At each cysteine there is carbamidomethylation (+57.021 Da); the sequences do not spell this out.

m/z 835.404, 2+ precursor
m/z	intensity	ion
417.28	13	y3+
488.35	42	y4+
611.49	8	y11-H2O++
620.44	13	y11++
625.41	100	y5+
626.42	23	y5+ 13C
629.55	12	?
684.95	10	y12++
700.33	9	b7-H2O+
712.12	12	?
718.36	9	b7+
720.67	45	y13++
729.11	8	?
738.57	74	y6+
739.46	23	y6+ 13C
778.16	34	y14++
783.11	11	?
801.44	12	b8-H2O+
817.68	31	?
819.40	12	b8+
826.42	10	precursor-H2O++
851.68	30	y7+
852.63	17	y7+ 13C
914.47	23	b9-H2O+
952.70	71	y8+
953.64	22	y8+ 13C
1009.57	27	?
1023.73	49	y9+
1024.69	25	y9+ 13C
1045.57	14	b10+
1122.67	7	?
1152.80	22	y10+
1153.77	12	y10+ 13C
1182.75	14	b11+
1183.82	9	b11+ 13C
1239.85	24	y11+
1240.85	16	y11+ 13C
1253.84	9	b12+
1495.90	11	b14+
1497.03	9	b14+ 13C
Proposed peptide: DDAESEATLLHALER - 99%
Modified residues: none | Chemical formula: C69H112N20O28 | From protein: Oxidoreductase, aldo/keto reductase family (MXAN_0303, Q1DFJ0) | Position in protein: 31-45 | Observed mass: 1668.793 Da | Order taken from the database: L13-E14

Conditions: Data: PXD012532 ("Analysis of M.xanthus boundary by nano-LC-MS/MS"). Organism of origin: Myxococcus xanthus DK 1622. Conditions of this sample: strain: DK1622; material: colony cells from interaction zone; medium: CTT agar (1.5%); pairing: wild type with wild type (non-boundary); genotype: wild type. Protein digestion was performed with trypsin. Which instrument and fragmentation? LTQ Orbitrap Velos and CID. Fragment masses are of low resolution, good to about 0.5 m/z.